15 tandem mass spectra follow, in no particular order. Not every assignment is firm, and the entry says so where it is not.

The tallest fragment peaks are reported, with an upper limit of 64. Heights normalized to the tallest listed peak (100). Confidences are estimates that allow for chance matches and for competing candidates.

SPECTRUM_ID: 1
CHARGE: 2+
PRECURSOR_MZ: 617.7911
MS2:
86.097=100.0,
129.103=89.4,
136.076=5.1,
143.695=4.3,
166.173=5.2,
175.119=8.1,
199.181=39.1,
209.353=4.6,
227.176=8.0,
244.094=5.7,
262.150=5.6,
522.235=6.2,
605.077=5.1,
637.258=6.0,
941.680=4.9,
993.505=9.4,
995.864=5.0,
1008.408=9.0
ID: LLDQQDMESR - 90%
Precursor mass error: +1.4 ppm
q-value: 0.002
Protein: Uncharacterized protein (SMACR_04190, A0A8S8ZML8)
Residues: 294-303
Protein's organism: Sordaria macrospora
Observed mass: 1233.568 Da
Order not fixed by the main ion series: D3-Q5, M7-E8
Peak annotations: 86.097 (Imm-L/I), 175.119 (y1), 199.181 (a2), 227.176 (b2), 244.094 (int(DQ)), 262.150 (y2), 522.235 (y4), 637.258 (y5), 1008.408 (y8)

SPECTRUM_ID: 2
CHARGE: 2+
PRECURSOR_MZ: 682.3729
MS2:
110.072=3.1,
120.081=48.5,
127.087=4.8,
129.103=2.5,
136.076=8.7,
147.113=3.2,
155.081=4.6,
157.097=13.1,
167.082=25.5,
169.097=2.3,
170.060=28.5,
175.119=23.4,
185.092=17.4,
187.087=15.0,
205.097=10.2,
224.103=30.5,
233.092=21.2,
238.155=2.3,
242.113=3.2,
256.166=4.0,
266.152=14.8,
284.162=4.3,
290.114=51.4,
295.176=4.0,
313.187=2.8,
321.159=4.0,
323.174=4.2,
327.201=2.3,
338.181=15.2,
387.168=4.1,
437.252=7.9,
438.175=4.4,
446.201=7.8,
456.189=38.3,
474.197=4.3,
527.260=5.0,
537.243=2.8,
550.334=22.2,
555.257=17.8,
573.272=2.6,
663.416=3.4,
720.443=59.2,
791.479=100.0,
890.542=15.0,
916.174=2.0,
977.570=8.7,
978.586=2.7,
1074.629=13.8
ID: no peptide assigned
Observed mass: 1362.731 Da

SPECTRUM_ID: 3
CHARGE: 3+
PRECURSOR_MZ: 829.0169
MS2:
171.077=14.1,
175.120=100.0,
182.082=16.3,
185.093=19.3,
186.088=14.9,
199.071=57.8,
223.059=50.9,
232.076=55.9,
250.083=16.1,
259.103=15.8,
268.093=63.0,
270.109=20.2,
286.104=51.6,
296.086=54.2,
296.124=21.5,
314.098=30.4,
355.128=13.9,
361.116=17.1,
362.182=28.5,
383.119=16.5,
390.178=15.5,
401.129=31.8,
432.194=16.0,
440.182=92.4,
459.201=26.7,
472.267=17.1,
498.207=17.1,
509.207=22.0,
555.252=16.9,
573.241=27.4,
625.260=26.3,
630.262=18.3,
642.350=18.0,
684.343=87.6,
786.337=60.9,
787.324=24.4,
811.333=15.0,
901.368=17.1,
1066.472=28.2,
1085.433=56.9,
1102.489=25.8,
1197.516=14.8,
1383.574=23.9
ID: no reliable match
Observed mass: 2484.029 Da

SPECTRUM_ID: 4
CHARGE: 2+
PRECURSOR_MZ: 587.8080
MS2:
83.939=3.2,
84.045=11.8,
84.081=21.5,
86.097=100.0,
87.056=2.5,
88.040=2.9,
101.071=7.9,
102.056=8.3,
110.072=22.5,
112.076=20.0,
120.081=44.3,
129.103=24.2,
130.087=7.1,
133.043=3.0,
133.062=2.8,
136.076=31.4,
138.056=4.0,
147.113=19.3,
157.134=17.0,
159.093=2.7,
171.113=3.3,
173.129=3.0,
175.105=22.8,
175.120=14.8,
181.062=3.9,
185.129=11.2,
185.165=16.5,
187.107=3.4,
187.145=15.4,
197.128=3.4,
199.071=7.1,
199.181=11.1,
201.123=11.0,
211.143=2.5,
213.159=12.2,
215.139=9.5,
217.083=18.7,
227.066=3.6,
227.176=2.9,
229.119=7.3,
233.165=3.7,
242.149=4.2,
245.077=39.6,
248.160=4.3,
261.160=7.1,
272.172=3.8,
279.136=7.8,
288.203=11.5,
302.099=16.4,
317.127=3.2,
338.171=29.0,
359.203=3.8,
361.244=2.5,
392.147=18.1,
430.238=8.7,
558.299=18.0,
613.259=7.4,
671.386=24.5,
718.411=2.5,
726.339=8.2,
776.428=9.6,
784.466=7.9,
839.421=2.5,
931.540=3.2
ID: not identified
Observed mass: 1173.601 Da

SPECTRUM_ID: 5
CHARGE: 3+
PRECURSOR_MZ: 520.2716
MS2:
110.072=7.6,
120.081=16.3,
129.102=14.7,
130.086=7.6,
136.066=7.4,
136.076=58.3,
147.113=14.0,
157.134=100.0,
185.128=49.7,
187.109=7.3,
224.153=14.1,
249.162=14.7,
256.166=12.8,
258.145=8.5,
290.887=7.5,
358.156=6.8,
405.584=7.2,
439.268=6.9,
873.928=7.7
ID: LAALEEEEERLEK - 75%; or other - 25%
Observed mass: 1557.793 Da
Peak annotations: 129.102 (y1-H2O), 130.086 (y1-NH3), 147.113 (y1), 157.134 (a2), 185.128 (b2), 256.166 (b3), 258.145 (y2-H2O)

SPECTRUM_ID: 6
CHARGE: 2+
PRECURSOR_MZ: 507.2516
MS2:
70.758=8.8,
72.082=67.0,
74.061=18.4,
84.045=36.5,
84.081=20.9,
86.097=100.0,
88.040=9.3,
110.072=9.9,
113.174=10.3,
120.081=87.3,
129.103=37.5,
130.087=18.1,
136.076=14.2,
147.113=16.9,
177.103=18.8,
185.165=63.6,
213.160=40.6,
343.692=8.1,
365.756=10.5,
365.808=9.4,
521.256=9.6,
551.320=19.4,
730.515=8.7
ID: no peptide assigned
Observed mass: 1012.489 Da

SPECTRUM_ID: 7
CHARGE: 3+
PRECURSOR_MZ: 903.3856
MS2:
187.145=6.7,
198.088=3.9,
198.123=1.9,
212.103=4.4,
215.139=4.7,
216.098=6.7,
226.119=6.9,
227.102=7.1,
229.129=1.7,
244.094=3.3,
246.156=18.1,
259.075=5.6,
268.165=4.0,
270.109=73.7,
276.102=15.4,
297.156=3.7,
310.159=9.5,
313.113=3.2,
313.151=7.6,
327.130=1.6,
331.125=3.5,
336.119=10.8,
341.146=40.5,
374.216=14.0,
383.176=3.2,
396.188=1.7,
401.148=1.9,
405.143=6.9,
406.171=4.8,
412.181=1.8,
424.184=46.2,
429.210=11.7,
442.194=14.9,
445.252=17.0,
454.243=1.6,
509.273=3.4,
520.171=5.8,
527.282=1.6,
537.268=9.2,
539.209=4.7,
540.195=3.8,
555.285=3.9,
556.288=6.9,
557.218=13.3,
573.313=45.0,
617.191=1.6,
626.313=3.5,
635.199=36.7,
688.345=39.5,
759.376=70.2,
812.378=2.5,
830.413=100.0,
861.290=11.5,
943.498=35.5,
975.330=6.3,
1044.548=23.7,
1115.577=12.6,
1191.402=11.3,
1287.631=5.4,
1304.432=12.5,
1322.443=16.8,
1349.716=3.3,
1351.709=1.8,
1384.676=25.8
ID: no peptide assigned
Observed mass: 2707.135 Da

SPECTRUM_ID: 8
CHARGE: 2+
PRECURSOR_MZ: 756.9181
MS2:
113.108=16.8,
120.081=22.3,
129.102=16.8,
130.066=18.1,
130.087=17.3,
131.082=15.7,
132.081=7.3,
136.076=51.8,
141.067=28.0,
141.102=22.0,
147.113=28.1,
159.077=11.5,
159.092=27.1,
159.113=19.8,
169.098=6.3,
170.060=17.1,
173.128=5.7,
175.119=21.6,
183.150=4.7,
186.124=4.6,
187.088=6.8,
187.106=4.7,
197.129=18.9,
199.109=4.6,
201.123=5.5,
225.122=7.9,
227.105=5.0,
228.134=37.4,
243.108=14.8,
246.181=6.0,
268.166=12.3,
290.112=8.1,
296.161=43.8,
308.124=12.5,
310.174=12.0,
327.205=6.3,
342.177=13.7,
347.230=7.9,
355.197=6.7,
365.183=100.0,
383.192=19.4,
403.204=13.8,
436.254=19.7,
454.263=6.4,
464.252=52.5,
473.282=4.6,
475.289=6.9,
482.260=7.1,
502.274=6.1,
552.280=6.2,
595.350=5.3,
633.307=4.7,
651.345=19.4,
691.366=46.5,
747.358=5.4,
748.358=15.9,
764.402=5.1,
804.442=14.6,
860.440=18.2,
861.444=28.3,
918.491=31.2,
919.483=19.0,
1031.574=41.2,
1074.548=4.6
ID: unassigned
Observed mass: 1511.822 Da

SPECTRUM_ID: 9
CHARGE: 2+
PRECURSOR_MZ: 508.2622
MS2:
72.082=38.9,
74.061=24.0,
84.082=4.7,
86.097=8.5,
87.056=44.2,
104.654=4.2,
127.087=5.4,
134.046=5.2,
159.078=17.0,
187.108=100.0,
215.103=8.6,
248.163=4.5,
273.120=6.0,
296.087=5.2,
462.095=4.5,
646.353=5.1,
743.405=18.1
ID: TGNPGVDLSR - 80%; or other - 20%
Observed mass: 1014.510 Da
Peak annotations: 72.082 (Imm-V), 74.061 (a1), 86.097 (Imm-L/I), 87.056 (Imm-N), 159.078 (b2), 273.120 (b3), 646.353 (y6), 743.405 (y7)

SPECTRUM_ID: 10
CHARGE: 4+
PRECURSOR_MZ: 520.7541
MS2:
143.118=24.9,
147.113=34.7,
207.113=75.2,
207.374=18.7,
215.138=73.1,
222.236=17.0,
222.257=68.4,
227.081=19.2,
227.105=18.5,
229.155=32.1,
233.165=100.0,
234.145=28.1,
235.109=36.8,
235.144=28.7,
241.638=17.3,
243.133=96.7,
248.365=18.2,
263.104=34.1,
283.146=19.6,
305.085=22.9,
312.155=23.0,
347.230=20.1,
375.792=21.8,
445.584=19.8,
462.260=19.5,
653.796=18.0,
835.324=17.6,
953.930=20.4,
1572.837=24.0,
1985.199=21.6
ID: LESFYVFDTEHLHDLSK - 90%
Precursor mass error: -3.7 ppm
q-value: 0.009
Protein: C-8 sterol isomerase (SMACR_04431, A0A8S9A3E8)
Residues: 58-74
Protein's organism: Sordaria macrospora
Observed mass: 2078.987 Da
Order not fixed by the main ion series: L1-E2, S3-H13
Peak annotations: 147.113 (y1), 215.138 (a2), 234.145 (y2), 243.133 (b2), 312.155 (b3-H2O), 347.230 (y3), 462.260 (y4)

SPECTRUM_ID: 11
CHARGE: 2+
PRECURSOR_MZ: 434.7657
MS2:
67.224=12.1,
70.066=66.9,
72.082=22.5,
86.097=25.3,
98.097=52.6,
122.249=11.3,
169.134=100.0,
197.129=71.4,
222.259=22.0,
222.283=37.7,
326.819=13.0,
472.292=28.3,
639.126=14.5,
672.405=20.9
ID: no confident match
Observed mass: 867.517 Da

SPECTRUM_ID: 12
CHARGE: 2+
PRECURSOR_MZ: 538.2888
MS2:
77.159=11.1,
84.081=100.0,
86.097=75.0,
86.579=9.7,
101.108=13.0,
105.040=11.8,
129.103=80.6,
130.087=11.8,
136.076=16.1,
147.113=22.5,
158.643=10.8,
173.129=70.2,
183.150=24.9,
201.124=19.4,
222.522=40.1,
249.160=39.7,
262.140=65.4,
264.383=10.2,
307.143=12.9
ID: no reliable match
Observed mass: 1074.563 Da

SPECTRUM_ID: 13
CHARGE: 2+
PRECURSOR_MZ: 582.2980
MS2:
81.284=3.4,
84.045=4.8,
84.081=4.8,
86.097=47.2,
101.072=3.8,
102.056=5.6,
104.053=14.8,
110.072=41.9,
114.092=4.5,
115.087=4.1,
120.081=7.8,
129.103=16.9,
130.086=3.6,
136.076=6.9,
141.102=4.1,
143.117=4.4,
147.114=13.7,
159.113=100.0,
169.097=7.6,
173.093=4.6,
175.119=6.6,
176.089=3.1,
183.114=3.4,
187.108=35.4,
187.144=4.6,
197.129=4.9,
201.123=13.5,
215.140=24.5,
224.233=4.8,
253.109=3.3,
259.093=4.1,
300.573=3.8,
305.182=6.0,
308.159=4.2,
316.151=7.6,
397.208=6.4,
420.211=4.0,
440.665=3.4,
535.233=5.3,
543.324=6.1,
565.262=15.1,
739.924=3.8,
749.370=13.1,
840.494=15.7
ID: no peptide assigned
Observed mass: 1162.581 Da

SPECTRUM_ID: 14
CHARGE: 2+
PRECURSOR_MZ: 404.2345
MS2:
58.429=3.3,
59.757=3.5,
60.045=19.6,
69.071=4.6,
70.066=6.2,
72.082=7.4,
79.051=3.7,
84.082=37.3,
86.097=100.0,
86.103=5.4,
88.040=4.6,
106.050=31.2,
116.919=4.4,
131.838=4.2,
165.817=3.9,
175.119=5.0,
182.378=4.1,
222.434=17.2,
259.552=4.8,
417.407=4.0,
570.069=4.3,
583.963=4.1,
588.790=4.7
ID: unassigned
Observed mass: 806.454 Da

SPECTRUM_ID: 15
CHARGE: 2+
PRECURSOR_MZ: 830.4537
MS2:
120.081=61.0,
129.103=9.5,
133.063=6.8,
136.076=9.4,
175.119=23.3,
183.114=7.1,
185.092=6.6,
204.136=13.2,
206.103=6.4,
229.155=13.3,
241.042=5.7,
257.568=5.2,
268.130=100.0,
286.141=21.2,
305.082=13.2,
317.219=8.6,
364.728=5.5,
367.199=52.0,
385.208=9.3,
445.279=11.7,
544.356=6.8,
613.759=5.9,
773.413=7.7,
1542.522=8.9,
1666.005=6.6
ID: unknown
Observed mass: 1658.893 Da

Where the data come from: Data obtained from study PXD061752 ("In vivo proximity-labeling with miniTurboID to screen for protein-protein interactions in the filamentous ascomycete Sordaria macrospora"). Sample origin: Sordaria macrospora. Proximity labeling (BioID) with a smaller miniTurboID biotin ligase was tested in the filamentous fungus Sordaria macrospora, using the STRIPAK interactor SCI1 as bait. Strains expressing SCI1-TurboID, SCI1-miniTurboID (complementing a sci1 deletion) or free TurboID (control) were grown in three biological replicates, and biotinylated proteins were enriched and identified by label-free LC-MS. Mycelium grown 3 days in BMM, biotin pulse; lysis, Strep-Tactin affinity capture of biotinylated proteins, SDS-PAGE, in-gel trypsin digestion, C18 StageTips; nanoLC C18 on Q Exactive HF, data-dependent top10 HCD; MaxQuant LFQ. The proteins had been digested by trypsin. The mass spectrometer was Q Exactive HF. Where isotope peaks gave a fragment's charge, it was converted to its singly charged m/z.